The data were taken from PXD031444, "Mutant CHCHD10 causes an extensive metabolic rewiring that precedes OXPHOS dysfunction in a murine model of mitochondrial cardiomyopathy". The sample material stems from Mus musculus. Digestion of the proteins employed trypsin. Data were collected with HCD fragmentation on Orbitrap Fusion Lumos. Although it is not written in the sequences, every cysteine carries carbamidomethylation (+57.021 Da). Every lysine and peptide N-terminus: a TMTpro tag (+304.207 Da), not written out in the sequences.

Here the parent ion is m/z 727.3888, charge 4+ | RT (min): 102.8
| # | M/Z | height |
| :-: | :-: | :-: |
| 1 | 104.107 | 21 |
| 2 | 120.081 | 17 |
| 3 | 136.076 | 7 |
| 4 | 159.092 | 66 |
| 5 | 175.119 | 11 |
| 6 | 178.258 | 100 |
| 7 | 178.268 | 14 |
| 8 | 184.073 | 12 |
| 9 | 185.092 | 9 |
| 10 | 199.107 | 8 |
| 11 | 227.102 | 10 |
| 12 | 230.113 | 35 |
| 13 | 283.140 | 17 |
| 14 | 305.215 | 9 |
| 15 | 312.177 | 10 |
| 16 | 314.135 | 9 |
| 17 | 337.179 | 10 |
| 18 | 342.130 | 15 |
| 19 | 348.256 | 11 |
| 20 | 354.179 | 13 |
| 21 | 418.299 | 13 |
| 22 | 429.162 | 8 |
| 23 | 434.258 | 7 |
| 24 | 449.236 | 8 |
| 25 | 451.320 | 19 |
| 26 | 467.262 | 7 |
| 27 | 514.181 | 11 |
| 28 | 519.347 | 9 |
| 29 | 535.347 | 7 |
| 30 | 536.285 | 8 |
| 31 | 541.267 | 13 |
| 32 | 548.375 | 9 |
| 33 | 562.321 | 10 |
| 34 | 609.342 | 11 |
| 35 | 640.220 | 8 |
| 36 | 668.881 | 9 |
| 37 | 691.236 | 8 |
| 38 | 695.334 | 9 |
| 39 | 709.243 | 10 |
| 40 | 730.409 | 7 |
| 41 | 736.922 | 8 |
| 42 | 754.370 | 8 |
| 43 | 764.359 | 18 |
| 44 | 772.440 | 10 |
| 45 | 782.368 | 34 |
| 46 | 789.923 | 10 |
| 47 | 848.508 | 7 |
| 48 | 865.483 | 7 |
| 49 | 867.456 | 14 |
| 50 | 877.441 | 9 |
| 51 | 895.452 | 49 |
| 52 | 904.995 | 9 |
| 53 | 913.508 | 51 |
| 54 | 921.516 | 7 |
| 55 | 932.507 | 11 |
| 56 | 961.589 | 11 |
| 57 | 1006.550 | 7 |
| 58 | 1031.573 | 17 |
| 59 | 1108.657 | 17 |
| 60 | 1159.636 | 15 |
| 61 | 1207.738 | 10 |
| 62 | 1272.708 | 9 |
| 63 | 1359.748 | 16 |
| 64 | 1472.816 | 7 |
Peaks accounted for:
m/z 159.092: imm W
m/z 175.119: y1
m/z 283.140: internal PGQ
m/z 305.215: cleaved tag
m/z 312.177: y2
m/z 354.179: internal PGQA
m/z 434.258: b1
m/z 449.236: y3
m/z 467.262: internal PGQAL
m/z 562.321: y4
m/z 609.342: y16^3
m/z 695.334: b3
m/z 736.922: y12^2
m/z 754.370: a4
m/z 764.359: b4-H2O
m/z 772.440: y13^2
m/z 782.368: b4
m/z 867.456: a5
m/z 877.441: b5-H2O
m/z 895.452: b5
m/z 904.995: y16-NH3^2
m/z 913.508: y16^2
m/z 932.507: y7
m/z 1006.550: y17^2
m/z 1031.573: y8
m/z 1159.636: y9
m/z 1272.708: y10
m/z 1359.748: y11
m/z 1472.816: y12
Peptide: ETCSLWPGQALSLQVEQLLHHR
ID confidence: 0.99
Other contenders: none found
Molecular formula: C122[13C]7H205N35[15N]2O37S | Precursor mass error: +2.3 ppm | Intensity explained: 49% | Backbone bonds with an ion: 16 of 21 | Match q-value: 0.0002 | Protein match: Spermidine synthase (Srm, Q64674) | Observed mass: 2905.526 Da | Residues whose order the peaks leave open: T2-C3, P7-Q9, E16-L18